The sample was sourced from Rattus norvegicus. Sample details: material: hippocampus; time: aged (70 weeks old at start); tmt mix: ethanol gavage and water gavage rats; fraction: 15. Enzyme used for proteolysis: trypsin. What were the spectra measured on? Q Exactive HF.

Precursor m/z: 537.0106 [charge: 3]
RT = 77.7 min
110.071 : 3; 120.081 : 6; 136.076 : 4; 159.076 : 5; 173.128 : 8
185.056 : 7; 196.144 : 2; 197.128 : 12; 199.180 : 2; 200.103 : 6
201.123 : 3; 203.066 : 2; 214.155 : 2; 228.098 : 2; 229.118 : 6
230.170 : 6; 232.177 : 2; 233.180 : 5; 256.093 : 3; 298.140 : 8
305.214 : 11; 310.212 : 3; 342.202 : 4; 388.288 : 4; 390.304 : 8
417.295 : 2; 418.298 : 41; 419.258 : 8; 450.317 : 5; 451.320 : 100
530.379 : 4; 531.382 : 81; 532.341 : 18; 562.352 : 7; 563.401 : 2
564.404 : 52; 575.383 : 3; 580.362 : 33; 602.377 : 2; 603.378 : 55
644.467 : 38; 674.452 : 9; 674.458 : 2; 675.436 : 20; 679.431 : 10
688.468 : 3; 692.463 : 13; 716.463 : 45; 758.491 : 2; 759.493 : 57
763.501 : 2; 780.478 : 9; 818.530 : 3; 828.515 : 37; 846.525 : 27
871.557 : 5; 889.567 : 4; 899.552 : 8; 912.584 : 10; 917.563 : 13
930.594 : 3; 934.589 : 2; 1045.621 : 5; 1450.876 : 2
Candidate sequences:
#1 [TMTpro]-ILLDSAQLK[TMTpro]	confident
Theoretical neutral mass: 1608.0107 Da; Precursor mass error: -0.5 ppm; Source protein: 1-phosphatidylinositol 3-phosphate 5-kinase (Pikfyve, A0A8I5YBG1); Protein positions: 380-388; Protein's organism: Rattus norvegicus; Measured neutral mass: 1608.010 Da; Order not shown by the fragments: none
Explained peaks:
110.071 : 3 unknown; 120.081 : 6 unknown; 136.076 : 4 unknown; 159.076 : 5 int SA; 173.128 : 8 unknown
185.056 : 7 int DS-18; 196.144 : 2 unknown; 197.128 : 12 unknown; 199.180 : 2 unknown; 200.103 : 6 int AQ
201.123 : 3 int LD-28; 203.066 : 2 int DS; 214.155 : 2 unknown; 228.098 : 2 unknown; 229.118 : 6 int LD
230.170 : 6 unknown; 232.177 : 2 unknown; 233.180 : 5 unknown; 256.093 : 3 unknown; 298.140 : 8 unknown
305.214 : 11 cleaved tag; 310.212 : 3 unknown; 342.202 : 4 int LLD; 388.288 : 4 unknown; 390.304 : 8 a1
417.295 : 2 unknown; 418.298 : 41 b1; 419.258 : 8 unknown; 450.317 : 5 unknown; 451.320 : 100 y1
530.379 : 4 unknown; 531.382 : 81 b2; 532.341 : 18 unknown; 562.352 : 7 unknown; 563.401 : 2 unknown
564.404 : 52 y2; 575.383 : 3 unknown; 580.362 : 33 unknown; 602.377 : 2 unknown; 603.378 : 55 unknown
644.467 : 38 b3; 674.452 : 9 y3-18; 674.458 : 2 unknown; 675.436 : 20 y3-17; 679.431 : 10 unknown
688.468 : 3 unknown; 692.463 : 13 y3; 716.463 : 45 unknown; 758.491 : 2 unknown; 759.493 : 57 b4
763.501 : 2 y4; 780.478 : 9 unknown; 818.530 : 3 a5; 828.515 : 37 b5-18; 846.525 : 27 b5
871.557 : 5 unknown; 889.567 : 4 a6; 899.552 : 8 b6-18; 912.584 : 10 unknown; 917.563 : 13 b6
930.594 : 3 unknown; 934.589 : 2 unknown; 1045.621 : 5 b7; 1450.876 : 2 unknown